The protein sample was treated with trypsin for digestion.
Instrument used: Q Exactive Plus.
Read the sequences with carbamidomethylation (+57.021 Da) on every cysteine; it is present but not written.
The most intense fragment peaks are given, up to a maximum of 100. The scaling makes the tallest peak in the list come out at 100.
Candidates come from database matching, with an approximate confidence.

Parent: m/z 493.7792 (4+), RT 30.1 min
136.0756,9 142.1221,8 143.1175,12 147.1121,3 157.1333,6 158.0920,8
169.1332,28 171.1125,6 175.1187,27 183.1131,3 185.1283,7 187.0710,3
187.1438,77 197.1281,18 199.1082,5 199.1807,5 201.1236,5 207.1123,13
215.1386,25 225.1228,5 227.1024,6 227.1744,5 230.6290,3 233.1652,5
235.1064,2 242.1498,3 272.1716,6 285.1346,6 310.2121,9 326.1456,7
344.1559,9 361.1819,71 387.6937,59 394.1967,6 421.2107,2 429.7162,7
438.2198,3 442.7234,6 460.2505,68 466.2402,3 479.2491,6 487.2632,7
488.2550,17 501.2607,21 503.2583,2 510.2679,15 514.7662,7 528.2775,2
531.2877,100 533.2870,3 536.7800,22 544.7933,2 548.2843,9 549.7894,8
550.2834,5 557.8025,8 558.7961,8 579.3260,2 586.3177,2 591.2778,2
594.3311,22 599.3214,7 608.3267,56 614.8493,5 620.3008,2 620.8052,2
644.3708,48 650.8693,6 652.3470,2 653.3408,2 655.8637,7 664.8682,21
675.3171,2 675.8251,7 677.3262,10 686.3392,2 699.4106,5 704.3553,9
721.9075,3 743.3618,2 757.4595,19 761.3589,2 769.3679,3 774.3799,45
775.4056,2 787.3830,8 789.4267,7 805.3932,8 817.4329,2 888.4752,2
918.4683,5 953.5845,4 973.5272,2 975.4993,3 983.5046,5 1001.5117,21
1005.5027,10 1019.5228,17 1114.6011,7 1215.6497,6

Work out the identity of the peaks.
175.1187 -> y1 +R | 361.1819 -> y3 +GE | 460.2505 -> y4 +V | 230.6290 -> y4²⁺ | 531.2877 -> y5 +A | 644.3708 -> y6 +L | 757.4595 -> y7 +L | 953.5845 -> y9 +PV | 215.1386 -> b2 +TI | 579.3260 -> b6 | 817.4329 -> b8 +TH | 918.4683 -> b9 +T | 1019.5228 -> b10 +T | 510.2679 -> b10²⁺ | 558.7961 -> b11²⁺ +P | 1215.6497 -> b12 +V | 608.3267 -> b12²⁺ | 664.8682 -> b13²⁺ +L | 158.0920 -> y1-NH3 | 344.1559 -> y3-NH3 | 197.1281 -> b2-H2O | 1001.5117 -> b10-H2O | 501.2607 -> b10-H2O²⁺ | 549.7894 -> b11-H2O²⁺ | 599.3214 -> b12-H2O²⁺ | 655.8637 -> b13-H2O²⁺ | 187.1438 -> a2 | 143.1175 -> internal AV-CO | 157.1333 -> internal IA-CO | 171.1125 -> internal AV | 185.1283 -> internal IA | 187.0710 -> internal GE | 199.1082 -> internal TP | 199.1807 -> internal LL-CO | 227.1744 -> internal LL | 242.1498 -> internal IAG | 310.2121 -> internal PVL

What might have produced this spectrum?
TIAGVHTHTTPVLLAVGER
Posterior probability: 99%
Other candidates: nothing close

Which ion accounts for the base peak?
The ion at m/z 531.2877 is y5, corresponding to the last 5 residues (AVGER), charge 1+.

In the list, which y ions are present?
y1, y3, y4, y5, y6, y7 and y9.

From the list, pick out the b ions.
b2, b6, b8, b9, b10, b11, b12 and b13.

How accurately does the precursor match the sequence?
The theoretical m/z is 493.7798, which gives an error of -1.2 ppm.